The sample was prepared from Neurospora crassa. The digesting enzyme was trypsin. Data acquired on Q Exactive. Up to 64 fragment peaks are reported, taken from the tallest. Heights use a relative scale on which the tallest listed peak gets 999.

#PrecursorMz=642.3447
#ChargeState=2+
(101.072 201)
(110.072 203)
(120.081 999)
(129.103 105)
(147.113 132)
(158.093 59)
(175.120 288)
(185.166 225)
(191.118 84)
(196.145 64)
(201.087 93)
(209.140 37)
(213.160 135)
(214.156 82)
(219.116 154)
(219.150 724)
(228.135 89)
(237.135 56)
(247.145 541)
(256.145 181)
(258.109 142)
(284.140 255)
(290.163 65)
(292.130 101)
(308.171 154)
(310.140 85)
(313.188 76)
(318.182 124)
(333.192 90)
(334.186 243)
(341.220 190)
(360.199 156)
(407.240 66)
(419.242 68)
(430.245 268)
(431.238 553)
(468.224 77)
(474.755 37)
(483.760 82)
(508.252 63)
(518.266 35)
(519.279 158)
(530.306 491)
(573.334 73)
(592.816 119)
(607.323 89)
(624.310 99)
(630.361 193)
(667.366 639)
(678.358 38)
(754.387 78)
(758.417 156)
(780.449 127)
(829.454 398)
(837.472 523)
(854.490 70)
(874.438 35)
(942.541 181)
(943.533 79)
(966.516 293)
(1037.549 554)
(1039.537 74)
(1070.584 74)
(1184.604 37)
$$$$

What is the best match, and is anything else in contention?
1) VFAEGLHVAGQR, 0.99

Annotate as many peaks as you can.
175.120 = y1 +R; 360.199 = y3 +GQ; 431.238 = y4 +A; 530.306 = y5 +V; 667.366 = y6 +H; 334.186 = y6++; 780.449 = y7 +L; 837.472 = y8 +G; 419.242 = y8++; 966.516 = y9 +E; 483.760 = y9++; 1037.549 = y10 +A; 519.279 = y10++; 592.816 = y11++ +F; 247.145 = b2 +VF; 318.182 = b3 +A; 754.387 = b7; 158.093 = y1-NH3; 474.755 = y9-H2O++; 219.150 = a2; 201.087 = internal AE; 209.140 = internal HV-CO; 228.135 = internal VAG; 237.135 = internal HV; 258.109 = internal AEG; 308.171 = internal GLH; 407.240 = internal GLHV; 101.072 = immonium Q; 110.072 = immonium H; 120.081 = immonium F

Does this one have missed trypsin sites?
None were missed.